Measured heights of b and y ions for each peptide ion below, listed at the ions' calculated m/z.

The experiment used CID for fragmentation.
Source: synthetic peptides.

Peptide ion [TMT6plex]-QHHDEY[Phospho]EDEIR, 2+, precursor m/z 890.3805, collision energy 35
288.2030 22 y2
331.1612 1 y5^2
358.2288 24 b1
417.2456 29 y3
495.2877 27 b2
532.2725 15 y4
560.2266 2 b6^2
624.7479 3 b7^2
632.3466 22 b3
643.2402 4 y9^2
661.3151 5 y5
682.2613 11 b8^2
711.7697 8 y10^2
746.7826 16 b9^2
747.3735 100 b4
803.3246 11 b10^2
876.4161 21 b5
904.3448 13 y6
1033.3875 41 y7
1119.4458 4 b6
1148.4143 25 y8
1248.4884 11 b7
1285.4733 30 y9
1363.5154 45 b8
1422.5321 20 y10
1492.5580 26 b9
1605.6420 14 b10

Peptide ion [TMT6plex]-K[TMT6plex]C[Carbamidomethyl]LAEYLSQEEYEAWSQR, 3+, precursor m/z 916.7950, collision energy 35
294.2177 1 b1^2
303.1775 2 y2
374.2330 6 b2^2
390.2096 15 y3
430.7751 14 b3^2
466.2936 18 b4^2
530.8149 100 b5^2
576.2889 21 y4
587.4281 4 b1
599.2622 2 y9^2
612.3466 70 b6^2
647.3260 36 y5
668.8886 58 b7^2
706.8075 2 y11^2
712.4046 28 b8^2
747.4587 2 b2
763.3495 2 y12^2
776.3686 66 y6
840.9552 38 b10^2
844.8812 1 y13^2
860.5428 5 b3
905.4765 24 b11^2
931.5800 6 b4
939.4319 37 y7
987.0082 17 b12^2
1051.5294 65 b13^2
1060.6226 16 b5
1068.4745 38 y8
1087.0480 65 b14^2
1180.0876 17 b15^2
1197.5171 37 y9
1223.6858 18 b6
1287.6329 11 b17^2
1325.5757 14 y10
1336.7699 13 b7
1412.6077 41 y11
1423.8020 5 b8
1525.6918 9 y12
1551.8605 1 b9
1688.7551 4 y13
1817.7977 2 y14
1888.8348 2 y15

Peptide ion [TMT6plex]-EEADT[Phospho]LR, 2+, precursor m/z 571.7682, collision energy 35
175.1190 17 y1
288.2030 100 y2
359.2128 12 b1
392.6655 2 y6^2
469.2170 12 y3
488.2554 16 b2
559.2925 10 b3
655.2811 6 y5
674.3195 39 b4
784.3237 5 y6
855.3334 4 b5
968.4175 3 b6

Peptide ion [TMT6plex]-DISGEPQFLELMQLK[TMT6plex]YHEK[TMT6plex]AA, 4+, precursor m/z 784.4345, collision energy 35
345.1971 5 b1
392.7294 4 y5^2
435.5957 1 y7^3
458.2812 6 b2
473.2904 2 y8^3
474.2610 2 y6^2
515.9766 1 y9^3
518.3500 13 y3
545.3132 7 b3
559.6568 7 y10^3
597.3515 10 y11^3
602.3347 8 b4
640.3657 7 y12^3
647.3926 17 y4
652.8900 35 y7^2
678.0604 14 y13^3
709.4320 18 y8^2
727.0832 17 y14^3
731.3773 100 b5
769.7693 2 y15^3
773.4613 14 y9^2
802.1203 52 y16^3
828.4301 2 b6
830.1152 9 b17^3
838.9816 48 y10^2
845.1345 2 y17^3
864.1417 4 y18^3
873.1294 12 b18^3
893.1523 5 y19^3
895.5236 60 y11^2
930.8470 4 y20^3
947.5148 18 y6
956.4886 36 b7
960.0449 83 y12^2
1016.5869 53 y13^2
1090.1211 38 y14^2
1094.6080 9 b15^2
1103.5570 15 b8
1154.1504 4 y15^2
1176.1396 9 b16^2
1202.6768 6 y16^2
1216.6411 4 b9
1345.6837 6 b10
1458.7678 2 b11

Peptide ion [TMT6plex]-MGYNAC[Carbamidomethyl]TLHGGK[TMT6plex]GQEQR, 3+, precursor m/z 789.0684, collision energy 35
303.1775 40 y2
361.2107 17 b1
418.2321 17 b2
432.2201 11 y3
516.2934 26 y7^2
544.8041 31 y8^2
560.2787 11 y4
581.2955 14 b3
613.3336 69 y9^2
617.3002 31 y5
639.3021 29 b9^2
667.8128 23 b10^2
669.8756 31 y10^2
695.3384 37 b4
696.3235 20 b11^2
720.3995 17 y11^2
766.3755 31 b5
800.4148 11 y12^2
835.9333 26 y13^2
874.9525 34 b12^2
892.9548 20 y14^2
903.4632 14 b13^2
926.4062 14 b6
967.4925 11 b14^2
974.5580 26 y6
1002.9972 49 y16^2
1027.4539 31 b7
1031.5795 100 y7
1088.6010 57 y8
1096.0431 91 b16^2
1140.5380 43 b8
1225.6599 29 y9
1277.5968 11 b9
1334.6183 6 b10

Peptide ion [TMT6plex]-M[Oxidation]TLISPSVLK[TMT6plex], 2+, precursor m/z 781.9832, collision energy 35
376.2757 34 y1
377.2056 12 b1
386.7601 1 y5^2
430.2762 1 y6^2
478.2533 8 b2
489.3598 16 y2
588.4282 5 y3
591.3373 32 b3
675.4603 10 y4
704.4214 49 b4
772.5130 60 y5
791.4534 14 b5
859.5450 100 y6
972.6291 50 y7
975.5382 2 b7
1074.6067 5 b8
1085.7131 19 y8
1186.7609 28 y9
1187.6907 33 b9

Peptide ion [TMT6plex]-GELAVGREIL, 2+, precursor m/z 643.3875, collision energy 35
287.1917 2 b1
416.2343 18 b2
456.7769 26 b7^2
521.2982 47 b8^2
529.3184 11 b3
530.3297 12 y4
577.8402 48 b9^2
587.3511 100 y5
600.3555 22 b4
686.4196 7 y6
699.4238 21 b5
756.4453 6 b6
757.4567 12 y7
870.5407 19 y8
999.5833 3 y9
1041.5890 1 b8

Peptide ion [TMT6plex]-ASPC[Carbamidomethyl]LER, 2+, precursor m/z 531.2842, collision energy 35
175.1190 48 y1
289.1418 3 y4^2
301.2073 25 b1
304.1616 8 y2
337.6682 7 y5^2
381.1842 1 y6^2
388.2393 41 b2
417.2456 10 y3
485.2921 38 b3
577.2762 4 y4
645.3228 62 b4
674.3290 36 y5
758.4068 52 b5
761.3610 43 y6
887.4494 100 b6

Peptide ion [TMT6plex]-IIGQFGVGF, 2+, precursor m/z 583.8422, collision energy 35
223.1077 48 y2
322.1761 14 y3
343.2543 19 b1
379.1976 19 y4
456.3383 33 b2
513.3598 29 b3
526.2660 38 y5
641.4184 33 b4
711.3461 14 y7
788.4868 33 b5
824.4301 10 y8
845.5082 76 b6
944.5767 100 b7
1001.5981 29 b8

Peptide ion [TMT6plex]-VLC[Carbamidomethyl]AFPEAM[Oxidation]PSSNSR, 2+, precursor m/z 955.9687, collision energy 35
329.2386 19 b1
376.1939 2 y3
442.3227 21 b2
463.2259 2 y4
550.2579 1 y5
602.3533 29 b3
647.3107 30 y6
673.3904 50 b4
791.8531 2 y14^2
794.3461 6 y7
820.4589 100 b5
865.3832 19 y8
917.5116 2 b6
994.4258 2 y9
1046.5542 34 b7
1091.4786 54 y10
1117.5913 22 b8
1238.5470 16 y11
1264.6267 18 b9
1309.5841 10 y12
1448.7115 1 b11
1469.6147 11 y13
1582.6989 15 y14
1736.8185 1 b14